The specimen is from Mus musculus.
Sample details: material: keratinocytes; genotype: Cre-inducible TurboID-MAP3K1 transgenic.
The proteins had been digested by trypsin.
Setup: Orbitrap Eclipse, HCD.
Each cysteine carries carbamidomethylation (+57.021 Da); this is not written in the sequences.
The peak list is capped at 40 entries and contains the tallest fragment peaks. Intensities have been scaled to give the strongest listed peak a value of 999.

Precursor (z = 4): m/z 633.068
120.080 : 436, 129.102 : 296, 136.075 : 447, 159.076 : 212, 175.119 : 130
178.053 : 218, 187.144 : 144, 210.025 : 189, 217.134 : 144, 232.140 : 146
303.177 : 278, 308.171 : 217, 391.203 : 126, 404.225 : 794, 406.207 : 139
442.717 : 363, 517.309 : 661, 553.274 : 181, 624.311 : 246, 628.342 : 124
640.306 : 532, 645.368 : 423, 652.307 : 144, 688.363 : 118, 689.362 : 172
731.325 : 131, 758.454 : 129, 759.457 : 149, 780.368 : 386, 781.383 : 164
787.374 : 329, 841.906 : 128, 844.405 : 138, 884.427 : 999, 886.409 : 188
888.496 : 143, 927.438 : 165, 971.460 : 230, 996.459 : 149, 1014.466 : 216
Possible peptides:
1. [+27.9949]-SKAEAESLYQSKYEELQITAGR (25%)
2. S[+27.9949]KAEAESLYQSKYEELQITAGR (5%)
3. SKAEAES[+27.9949]LYQSKYEELQITAGR (5%)
Measured neutral mass: 2528.243 Da
Marked peaks under the best match: y(1) (175.119), y(2) (232.140), y(3) (303.177), y(4) (404.225), y(5) (517.309), y(6) (645.368), y(7) (758.454), b(7) (731.325), b(8) (844.405), b(15)++ (886.409), y(6)-NH3 (628.342), imm(Y) (136.075)